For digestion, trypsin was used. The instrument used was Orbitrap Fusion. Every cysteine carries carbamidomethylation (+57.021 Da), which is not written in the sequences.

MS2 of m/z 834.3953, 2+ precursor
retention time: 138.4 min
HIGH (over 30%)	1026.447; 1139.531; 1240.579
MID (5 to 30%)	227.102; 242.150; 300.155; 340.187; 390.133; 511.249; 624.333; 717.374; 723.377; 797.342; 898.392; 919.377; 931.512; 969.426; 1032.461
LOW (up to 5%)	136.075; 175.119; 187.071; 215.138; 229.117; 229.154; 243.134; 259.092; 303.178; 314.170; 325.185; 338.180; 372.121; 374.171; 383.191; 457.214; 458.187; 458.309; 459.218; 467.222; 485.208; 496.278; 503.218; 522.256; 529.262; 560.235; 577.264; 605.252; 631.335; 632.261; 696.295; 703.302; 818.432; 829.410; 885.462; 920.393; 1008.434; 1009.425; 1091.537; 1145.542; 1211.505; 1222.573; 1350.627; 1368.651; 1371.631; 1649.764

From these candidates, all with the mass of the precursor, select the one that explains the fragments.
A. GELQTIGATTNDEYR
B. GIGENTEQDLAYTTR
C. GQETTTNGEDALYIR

It's A: GELQTIGATTNDEYR.

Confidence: almost certain, 99%
Annotation: imm. Y 136.075; y1 175.119; b2 187.071; int(TI) 215.138; int(LQ) 242.150; int(EL) 243.134; b3 300.155; y2 338.180; y3 467.222; b5-18 511.249; b5 529.262; b6-18 624.333; y5 696.295; y6 797.342; y7 898.392; y8 969.426; y9-18 1008.434; y9-17 1009.425; y9 1026.447; y10 1139.531; y11-18 1222.573; y11 1240.579; y12-18 1350.627